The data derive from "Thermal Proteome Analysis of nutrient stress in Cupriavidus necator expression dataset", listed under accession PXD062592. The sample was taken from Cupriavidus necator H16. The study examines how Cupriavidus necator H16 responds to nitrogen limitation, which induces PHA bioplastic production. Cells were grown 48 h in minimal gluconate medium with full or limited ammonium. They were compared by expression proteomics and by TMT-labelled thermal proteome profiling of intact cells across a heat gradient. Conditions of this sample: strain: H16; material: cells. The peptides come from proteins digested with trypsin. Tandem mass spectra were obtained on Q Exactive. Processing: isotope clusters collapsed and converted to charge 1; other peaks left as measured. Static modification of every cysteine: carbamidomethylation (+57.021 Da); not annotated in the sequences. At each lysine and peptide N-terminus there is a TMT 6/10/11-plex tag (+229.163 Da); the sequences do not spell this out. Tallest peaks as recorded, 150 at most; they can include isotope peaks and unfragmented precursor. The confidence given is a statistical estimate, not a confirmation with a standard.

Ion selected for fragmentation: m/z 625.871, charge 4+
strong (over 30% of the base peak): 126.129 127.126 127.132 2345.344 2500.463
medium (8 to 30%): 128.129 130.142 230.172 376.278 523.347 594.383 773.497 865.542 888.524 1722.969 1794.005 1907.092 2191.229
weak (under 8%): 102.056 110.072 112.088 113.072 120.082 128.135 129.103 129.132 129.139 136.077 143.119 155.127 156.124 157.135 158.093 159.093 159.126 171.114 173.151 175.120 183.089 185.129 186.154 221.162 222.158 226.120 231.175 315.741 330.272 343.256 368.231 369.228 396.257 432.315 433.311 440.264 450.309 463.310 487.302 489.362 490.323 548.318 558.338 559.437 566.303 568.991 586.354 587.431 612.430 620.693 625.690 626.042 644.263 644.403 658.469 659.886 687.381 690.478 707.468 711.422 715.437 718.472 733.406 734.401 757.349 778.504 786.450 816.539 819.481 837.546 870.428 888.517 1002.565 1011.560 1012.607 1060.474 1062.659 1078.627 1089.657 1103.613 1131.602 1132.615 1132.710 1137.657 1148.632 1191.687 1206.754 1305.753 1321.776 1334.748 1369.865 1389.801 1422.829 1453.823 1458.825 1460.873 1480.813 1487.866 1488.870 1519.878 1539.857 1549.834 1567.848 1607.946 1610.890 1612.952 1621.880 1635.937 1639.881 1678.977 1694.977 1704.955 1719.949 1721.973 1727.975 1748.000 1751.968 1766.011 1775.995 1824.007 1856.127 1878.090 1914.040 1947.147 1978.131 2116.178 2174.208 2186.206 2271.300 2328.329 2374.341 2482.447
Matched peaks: 376.278: y1+ +K, 523.347: y2+ +F, 594.383: y3+ +A, 707.468: y4+ +L, 778.504: y5+ +A, 865.542: y6+ +S, 1012.607: y7+ +F, 1369.865: y8+ +K, 1612.952: y10+ +NE, 1727.975: y11+ +D, 1914.040: y13+ +AD, 587.431: b1+ +K, 658.469: b2+ +A, 773.497: b3+ +D, 888.517: b4+ +D, 1002.565: b5+ +N, 1131.602: b6+ +E, 566.303: b6++, 1488.870: b7+ +K, 1635.937: b8+ +F, 1722.969: b9+ +S, 1794.005: b10+ +A, 1907.092: b11+ +L, 1978.131: b12+ +A, 1704.955: b9-H2O+, 1775.995: b10-H2O+, 559.437: a1+, 1103.613: a6+, 1460.873: a7+, 1607.946: a8+, 1694.977: a9+, 1766.011: a10+, 2500.463: prec+, 102.056: imm E, 120.082: imm F, 230.172: whole tag, 126.129: reporter, 127.126: reporter, 127.132: reporter, 128.129: reporter, 128.135: reporter, 129.132: reporter, 129.139: reporter, 130.142: reporter, 231.175: whole tag iso1, 1132.615: b6+ iso1
Putative IDs:
  KADDNEKFSALAFK, confident
Modified residues: only the fixed ones
Elemental formula: C103[13C]16H190N22[15N]4O31
Theoretical neutral mass: 2499.4508 Da
Backbone bonds with an ion: 13 of 13
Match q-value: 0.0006
Taxon: Cupriavidus necator
Observed mass: 2499.455 Da